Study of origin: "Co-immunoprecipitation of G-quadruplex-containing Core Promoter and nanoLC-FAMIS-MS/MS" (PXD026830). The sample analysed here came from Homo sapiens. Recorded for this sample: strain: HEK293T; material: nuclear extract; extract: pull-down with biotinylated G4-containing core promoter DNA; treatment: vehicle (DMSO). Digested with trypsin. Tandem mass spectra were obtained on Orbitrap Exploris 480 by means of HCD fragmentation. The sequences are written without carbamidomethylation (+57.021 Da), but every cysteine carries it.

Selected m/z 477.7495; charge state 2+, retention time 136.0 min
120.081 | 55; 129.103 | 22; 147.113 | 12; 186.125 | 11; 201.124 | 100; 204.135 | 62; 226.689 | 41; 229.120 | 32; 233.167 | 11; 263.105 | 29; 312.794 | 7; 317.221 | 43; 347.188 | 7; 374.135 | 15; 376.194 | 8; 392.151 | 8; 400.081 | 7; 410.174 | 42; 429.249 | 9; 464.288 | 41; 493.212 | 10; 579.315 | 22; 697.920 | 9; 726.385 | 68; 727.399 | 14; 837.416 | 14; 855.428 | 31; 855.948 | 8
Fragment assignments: y1 (147.113) | y2 (204.135) | y3 (317.221) | y4 (464.288) | y5 (579.315) | y6 (726.385) | y7 (855.428) | b2 (229.120) | y1-H2O (129.103) | y2-H2O (186.125) | y7-H2O (837.416) | a2 (201.124) | internal FD (263.105) | internal FDF (410.174) | imm F (120.081)
Proposed peptide: VEFDFLGK
Conf.: almost certain, 99%
Alternative assignments: nothing close
Modified residues: none
Calculated mass: 953.4858 Da
Precursor mass error: -1.5 ppm
Explained intensity: 79%
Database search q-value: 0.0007
Neutral mass: 953.484 Da
Cleavage: one end was not made by the enzyme